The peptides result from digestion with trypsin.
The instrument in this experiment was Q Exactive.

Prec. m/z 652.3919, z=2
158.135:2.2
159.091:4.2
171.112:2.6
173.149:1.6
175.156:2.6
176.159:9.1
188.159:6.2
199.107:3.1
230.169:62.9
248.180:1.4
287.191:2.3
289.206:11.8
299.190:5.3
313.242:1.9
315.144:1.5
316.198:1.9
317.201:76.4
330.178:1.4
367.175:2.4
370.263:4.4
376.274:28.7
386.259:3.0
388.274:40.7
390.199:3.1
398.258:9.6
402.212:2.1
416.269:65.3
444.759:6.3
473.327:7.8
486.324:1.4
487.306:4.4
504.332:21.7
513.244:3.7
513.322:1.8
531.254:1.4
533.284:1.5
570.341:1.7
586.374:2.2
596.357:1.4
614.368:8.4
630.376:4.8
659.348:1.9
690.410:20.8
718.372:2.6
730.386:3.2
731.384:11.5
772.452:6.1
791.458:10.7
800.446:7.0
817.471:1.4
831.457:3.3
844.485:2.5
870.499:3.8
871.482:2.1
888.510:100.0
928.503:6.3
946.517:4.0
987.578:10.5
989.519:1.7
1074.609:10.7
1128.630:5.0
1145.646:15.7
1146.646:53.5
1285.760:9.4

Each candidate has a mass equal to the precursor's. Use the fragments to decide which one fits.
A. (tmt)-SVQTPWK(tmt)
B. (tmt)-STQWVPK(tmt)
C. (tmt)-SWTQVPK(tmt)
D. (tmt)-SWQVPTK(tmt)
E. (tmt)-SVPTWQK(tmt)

(tmt)-SVPTWQK(tmt), labeled E. Looking at matched b and y ions, we get 7 for A, 6 for B, 6 for C, 4 for D and 13 for E.

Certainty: near certain, 99%
Assignments: 376.274 is y_1, 504.332 is y_2, 690.410 is y_3, 791.458 is y_4, 888.510 is y_5, 444.759 is y_5 2+, 987.578 is y_6, 317.201 is b_1, 416.269 is b_2, 513.322 is b_3, 614.368 is b_4, 800.446 is b_5, 928.503 is b_6, 486.324 is y_2-H2O, 487.306 is y_2-NH3, 870.499 is y_5-H2O, 871.482 is y_5-NH3, 398.258 is b_2-H2O, 596.357 is b_4-H2O, 289.206 is a_1, 388.274 is a_2, 586.374 is a_4, 772.452 is a_5, 171.112 is PT-CO internal, 199.107 is PT internal, 315.144 is WQ internal, 513.244 is PTWQ internal, 159.091 is Imm-W, 230.169 is cleaved tag